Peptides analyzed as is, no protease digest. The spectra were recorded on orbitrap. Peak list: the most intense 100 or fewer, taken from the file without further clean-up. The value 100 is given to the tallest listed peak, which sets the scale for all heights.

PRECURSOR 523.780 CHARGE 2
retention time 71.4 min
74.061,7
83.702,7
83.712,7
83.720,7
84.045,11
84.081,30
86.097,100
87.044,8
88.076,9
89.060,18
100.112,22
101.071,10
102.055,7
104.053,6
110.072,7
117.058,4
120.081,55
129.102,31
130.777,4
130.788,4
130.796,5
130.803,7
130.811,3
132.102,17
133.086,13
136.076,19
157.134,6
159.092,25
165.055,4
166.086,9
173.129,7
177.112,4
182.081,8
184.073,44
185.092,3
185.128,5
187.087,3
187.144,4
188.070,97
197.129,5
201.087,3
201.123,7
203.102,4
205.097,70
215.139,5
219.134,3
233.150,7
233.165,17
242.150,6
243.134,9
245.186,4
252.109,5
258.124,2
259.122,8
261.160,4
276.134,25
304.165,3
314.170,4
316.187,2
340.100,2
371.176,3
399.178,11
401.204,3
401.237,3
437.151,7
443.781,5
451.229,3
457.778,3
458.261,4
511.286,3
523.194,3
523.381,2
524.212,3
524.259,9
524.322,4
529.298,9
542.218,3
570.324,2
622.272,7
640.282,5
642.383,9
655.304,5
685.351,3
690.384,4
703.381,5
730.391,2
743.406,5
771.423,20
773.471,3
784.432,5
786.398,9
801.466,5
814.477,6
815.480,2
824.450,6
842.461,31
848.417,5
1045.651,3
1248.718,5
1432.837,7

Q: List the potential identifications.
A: KSLEALEAW
Confidence in the match: high, 99%
Competing matches: none found

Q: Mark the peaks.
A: 84.045 = imm E-18 | 84.081 = imm K-17 | 86.097 = imm L/I | 102.055 = imm E | 159.092 = imm W | 187.087 = y1-18 | 205.097 = y1 | 258.124 = y2-18 | 276.134 = y2 | 314.170 = LEA internal | 401.204 = SLEA internal | 458.261 = b4 | 511.286 = b5-18 | 529.298 = b5 | 642.383 = b6 | 771.423 = b7 | 824.450 = b8-18 | 842.461 = b8

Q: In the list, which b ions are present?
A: b4, b5, b6, b7 and b8.

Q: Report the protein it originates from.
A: Nesprin-1 (SYNE1, Q8NF91), residues 7359 to 7367.

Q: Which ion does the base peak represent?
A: What appears at m/z 86.097 is imm L/I, namely the immonium ion of leucine or isoleucine.